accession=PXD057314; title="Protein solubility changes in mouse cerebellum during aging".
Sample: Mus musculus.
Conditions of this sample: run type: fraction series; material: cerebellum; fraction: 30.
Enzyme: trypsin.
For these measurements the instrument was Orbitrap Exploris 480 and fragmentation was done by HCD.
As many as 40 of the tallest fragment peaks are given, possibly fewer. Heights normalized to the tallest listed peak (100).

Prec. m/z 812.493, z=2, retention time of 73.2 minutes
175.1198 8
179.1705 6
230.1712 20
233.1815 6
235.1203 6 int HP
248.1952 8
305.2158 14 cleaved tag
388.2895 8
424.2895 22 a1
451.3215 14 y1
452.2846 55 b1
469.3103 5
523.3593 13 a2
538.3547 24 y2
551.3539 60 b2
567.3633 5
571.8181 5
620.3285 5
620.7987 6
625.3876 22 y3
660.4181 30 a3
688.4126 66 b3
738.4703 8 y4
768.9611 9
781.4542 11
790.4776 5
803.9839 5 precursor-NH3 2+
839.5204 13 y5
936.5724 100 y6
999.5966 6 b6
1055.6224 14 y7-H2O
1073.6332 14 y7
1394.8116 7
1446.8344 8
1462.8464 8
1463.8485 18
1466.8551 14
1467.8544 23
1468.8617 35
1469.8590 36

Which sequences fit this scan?
[TMTpro]-FVHPTLSSK[TMTpro] - near certain, 99%

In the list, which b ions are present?
b1, b2, b3 and b6.